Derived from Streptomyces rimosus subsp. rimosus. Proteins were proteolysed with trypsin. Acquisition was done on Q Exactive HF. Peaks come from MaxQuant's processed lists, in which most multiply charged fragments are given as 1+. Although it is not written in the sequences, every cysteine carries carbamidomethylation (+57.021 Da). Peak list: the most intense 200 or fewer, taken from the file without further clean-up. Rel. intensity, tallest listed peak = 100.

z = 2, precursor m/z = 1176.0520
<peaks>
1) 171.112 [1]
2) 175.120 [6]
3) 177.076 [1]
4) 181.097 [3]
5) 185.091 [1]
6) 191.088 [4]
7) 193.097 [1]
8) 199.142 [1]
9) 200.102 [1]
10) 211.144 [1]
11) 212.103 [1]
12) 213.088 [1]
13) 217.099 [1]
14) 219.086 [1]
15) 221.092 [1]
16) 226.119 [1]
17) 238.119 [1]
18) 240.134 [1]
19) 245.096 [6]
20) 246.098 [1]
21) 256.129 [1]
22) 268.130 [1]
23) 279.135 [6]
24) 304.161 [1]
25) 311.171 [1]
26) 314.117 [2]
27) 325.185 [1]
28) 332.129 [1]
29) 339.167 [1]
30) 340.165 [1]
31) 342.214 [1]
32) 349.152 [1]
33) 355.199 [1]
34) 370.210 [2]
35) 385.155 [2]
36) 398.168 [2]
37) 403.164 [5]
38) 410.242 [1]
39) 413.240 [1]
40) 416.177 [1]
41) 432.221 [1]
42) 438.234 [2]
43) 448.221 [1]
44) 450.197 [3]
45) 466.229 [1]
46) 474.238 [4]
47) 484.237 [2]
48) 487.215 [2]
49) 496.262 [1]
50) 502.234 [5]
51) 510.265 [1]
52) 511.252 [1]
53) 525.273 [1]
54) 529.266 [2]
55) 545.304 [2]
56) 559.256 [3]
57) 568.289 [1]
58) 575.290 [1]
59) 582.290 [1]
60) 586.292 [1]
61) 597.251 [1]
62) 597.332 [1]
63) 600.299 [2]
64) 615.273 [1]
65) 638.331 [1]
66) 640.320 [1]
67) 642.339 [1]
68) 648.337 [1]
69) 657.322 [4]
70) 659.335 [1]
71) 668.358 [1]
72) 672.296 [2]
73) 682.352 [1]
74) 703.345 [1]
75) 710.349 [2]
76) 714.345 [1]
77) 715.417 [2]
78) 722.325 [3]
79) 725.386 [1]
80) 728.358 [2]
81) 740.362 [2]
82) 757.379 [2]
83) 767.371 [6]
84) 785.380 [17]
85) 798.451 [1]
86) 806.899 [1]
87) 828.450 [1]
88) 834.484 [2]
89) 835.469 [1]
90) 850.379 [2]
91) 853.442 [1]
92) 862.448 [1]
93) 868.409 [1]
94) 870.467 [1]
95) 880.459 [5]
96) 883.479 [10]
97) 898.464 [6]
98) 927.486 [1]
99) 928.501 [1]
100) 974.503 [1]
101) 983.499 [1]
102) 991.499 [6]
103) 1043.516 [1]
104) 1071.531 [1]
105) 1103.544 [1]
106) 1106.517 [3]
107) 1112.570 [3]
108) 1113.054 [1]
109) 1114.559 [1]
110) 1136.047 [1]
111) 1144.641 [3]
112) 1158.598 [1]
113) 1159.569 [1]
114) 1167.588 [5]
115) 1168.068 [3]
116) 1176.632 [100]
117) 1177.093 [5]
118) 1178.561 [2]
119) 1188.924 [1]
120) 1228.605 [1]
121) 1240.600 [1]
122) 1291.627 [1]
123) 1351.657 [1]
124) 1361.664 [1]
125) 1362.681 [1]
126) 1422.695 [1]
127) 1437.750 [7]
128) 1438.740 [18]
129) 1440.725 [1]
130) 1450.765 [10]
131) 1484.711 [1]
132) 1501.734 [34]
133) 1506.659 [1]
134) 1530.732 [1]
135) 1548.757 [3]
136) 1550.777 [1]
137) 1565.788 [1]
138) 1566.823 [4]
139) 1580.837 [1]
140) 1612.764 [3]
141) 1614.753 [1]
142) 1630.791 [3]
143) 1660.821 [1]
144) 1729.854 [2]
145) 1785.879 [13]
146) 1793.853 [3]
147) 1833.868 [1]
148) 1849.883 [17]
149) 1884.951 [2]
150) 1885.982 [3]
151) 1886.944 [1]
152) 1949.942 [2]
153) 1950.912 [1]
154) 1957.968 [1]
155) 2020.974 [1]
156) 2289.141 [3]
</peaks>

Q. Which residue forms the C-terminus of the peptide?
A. Residue: arginine (R).

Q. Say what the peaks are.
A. 175.120: y1 | 181.097: b2-64 | 217.099: a2 | 238.119: internal PSA-18 | 245.096: b2 | 246.098: b2 13C | 256.129: internal PSA | 268.130: b3-64 | 304.161: y2 | 314.117: b3-18 | 325.185: internal PNL | 332.129: b3 | 339.167: b4-64 | 340.165: internal QPN | 349.152: internal GYQ | 355.199: internal PSAV | 385.155: b4-18 | 403.164: b4 | 432.221: y3 | 438.234: b5-64 | 448.221: internal VGYQ | 474.238: a5 | 502.234: b5 | 511.252: internal PNLAD | 545.304: y4 | 559.256: b6 | 715.417: y6 | 722.325: b7 | 798.451: y7-64 | 850.379: b8 | 862.448: y7 | 927.486: y8-64 | 991.499: y8 | 1106.517: y9 | 1484.711: y13-17 | 1501.734: y13 | 1565.788: y14-64 | 1612.764: y14-17 | 1785.879: y16-64 | 1849.883: y16 | 1884.951: y17-64

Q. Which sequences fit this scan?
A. M[+15.9949]PSAVGYQPNLADEM[+15.9949]GLLQER, confident, 99%

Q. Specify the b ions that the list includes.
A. b2, b3, b4, b5, b6, b7 and b8.